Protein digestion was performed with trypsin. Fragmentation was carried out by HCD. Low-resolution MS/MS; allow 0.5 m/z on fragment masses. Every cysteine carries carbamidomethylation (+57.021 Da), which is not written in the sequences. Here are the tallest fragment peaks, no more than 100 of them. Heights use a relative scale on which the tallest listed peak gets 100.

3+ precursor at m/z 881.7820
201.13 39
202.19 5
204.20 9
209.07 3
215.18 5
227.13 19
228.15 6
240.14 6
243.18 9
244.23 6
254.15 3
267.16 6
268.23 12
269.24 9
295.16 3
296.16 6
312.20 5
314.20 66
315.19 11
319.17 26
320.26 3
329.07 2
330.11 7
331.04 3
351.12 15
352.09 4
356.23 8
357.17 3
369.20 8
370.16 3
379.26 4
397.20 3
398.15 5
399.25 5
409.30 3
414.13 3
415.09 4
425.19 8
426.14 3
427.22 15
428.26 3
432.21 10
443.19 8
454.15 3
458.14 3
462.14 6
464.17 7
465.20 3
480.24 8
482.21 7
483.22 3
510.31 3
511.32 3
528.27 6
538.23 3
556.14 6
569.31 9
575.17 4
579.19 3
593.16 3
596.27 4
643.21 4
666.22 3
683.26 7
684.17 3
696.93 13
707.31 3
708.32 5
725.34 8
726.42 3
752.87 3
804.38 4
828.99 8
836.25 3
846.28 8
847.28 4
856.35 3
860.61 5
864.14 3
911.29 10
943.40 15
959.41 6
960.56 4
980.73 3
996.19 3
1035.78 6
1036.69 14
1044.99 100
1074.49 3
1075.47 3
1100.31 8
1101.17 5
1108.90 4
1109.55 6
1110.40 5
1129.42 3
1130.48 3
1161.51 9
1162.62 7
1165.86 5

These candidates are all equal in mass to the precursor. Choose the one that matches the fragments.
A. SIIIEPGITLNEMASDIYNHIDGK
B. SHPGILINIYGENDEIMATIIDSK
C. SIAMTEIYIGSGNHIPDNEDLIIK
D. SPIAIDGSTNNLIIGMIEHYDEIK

Answer: A
Per candidate, the matched b and y ions number 21 for A, 6 for B, 3 for C and 3 for D.

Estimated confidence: very strong, 99%
Peak annotations: {"201.13": "b2", "204.20": "y2", "296.16": "b3-H2O", "314.20": "b3", "319.17": "y3", "409.30": "b4-H2O", "427.22": "b4", "428.26": "b4 isotope", "432.21": "y4", "569.31": "y5", "683.26": "y6", "684.17": "y6 isotope", "696.93": "y19+++", "911.29": "y16++", "959.41": "y8", "960.56": "y8 isotope", "1044.99": "y19++", "1074.49": "y9", "1075.47": "y9 isotope", "1161.51": "y10", "1162.62": "y10 isotope"}